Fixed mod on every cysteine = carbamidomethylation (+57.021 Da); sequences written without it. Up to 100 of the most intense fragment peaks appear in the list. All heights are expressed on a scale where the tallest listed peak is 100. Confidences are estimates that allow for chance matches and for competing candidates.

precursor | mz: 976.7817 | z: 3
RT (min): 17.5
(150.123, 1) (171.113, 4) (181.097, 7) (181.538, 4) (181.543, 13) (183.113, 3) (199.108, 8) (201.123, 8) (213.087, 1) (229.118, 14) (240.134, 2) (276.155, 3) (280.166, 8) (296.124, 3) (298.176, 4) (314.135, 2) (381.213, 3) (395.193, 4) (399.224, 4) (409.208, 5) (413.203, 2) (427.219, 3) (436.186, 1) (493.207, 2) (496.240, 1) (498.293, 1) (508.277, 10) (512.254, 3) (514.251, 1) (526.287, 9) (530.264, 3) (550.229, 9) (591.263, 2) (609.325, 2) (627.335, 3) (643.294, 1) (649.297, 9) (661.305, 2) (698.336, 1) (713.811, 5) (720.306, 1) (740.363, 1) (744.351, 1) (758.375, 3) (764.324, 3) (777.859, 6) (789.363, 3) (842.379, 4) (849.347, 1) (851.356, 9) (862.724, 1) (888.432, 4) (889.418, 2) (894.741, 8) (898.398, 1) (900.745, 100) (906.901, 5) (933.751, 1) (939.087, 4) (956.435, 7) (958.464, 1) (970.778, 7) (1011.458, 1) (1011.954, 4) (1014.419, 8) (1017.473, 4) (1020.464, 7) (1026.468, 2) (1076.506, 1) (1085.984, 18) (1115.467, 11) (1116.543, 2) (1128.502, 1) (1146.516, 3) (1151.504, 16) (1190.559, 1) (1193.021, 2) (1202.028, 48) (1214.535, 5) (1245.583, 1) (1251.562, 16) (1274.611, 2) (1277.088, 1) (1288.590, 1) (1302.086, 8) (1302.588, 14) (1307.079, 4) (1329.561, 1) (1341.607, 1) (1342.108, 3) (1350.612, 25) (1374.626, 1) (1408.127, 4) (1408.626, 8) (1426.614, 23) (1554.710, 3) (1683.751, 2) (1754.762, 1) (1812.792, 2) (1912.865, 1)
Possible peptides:
1. IDPTVTMMQVEEKPDVTYSDVGGCKE [99%]
Elemental formula: C123H198N30O46S3
Theoretical neutral mass: 2927.3239 Da
Precursor mass error: -0.2 ppm
Cleavages seen: 24 of 25
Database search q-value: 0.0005
Protein's organism: Homo sapiens
Precursor neutral mass: 2927.323 Da
Peptide ends: one end was not made by the enzyme
Order taken from the database: K25-E26
Assignments: 900.745 y(24)+++ | 1202.028 y(21)++ | 1350.612 y(24)++ | 1426.614 y(13) | 1085.984 y(19)++ | 1251.562 y(22)++ | 1151.504 y(20)++ | 1302.588 y(23)++ iso1 | 229.118 b(2) | 1115.467 y(10) | 508.277 b(5)-H2O | 526.287 b(5) | 649.297 y(6) | 550.229 y(5) | 851.356 y(8) | 199.108 int. PT | 1408.626 y(25)++ iso1 | 1302.086 y(23)++ | 1014.419 y(9) | 201.123 a(2) | 1020.464 y(18)++ | 970.778 parent-H2O+++ | 956.435 y(17)++ | 181.097 int. PT-H2O | 777.859 y(14)++ | 713.811 y(13)++ | 906.901 y(16)++ | 409.208 b(4)-H2O | 1214.535 y(11) | 399.224 a(4) | 842.379 y(15)++ | 298.176 a(3) | 1017.473 b(9) | 171.113 int. PT-CO | 1408.127 y(25)++ | 939.087 y(25)+++ | 1011.954 y(18)-NH3++ | 758.375 b(7) | 427.219 b(4) | 627.335 b(6) | 764.324 y(7) | 276.155 y(2) | 530.264 int. PTVTM | 1554.710 y(14) | 296.124 int. DPT-H2O | 1342.108 y(24)-NH3++ | 889.418 b(8) | 413.203 int. DPTV | 314.135 int. DPT | 1116.543 b(10) | 1812.792 y(16) | 493.207 y(4) | 661.305 int. PTVTMM | 1193.021 y(21)-H2O++ | 1683.751 y(15) | 609.325 b(6)-H2O | 213.087 int. DP | 1011.458 y(18)-H2O++ | 436.186 y(3) | 1329.561 y(12) | 1245.583 b(11) | 498.293 a(5) | 1374.626 b(12) | 740.363 b(7)-H2O | 1341.607 y(24)-H2O++

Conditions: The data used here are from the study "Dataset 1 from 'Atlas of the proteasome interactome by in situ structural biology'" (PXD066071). Sampled organism(s): Homo sapiens. Cells crosslinked with SDA and UV, streptavidin pull-down, TEV elution, digestion; peptides fractionated by size exclusion (Superdex 30) then SCX; Orbitrap Eclipse, BoxCar acquisition, optional FAIMS. Conditions of this sample: treatment: in situ SDA crosslinking with UV; fraction: SEC fraction 5. The peptides result from digestion with trypsin. The instrument used was Orbitrap Eclipse.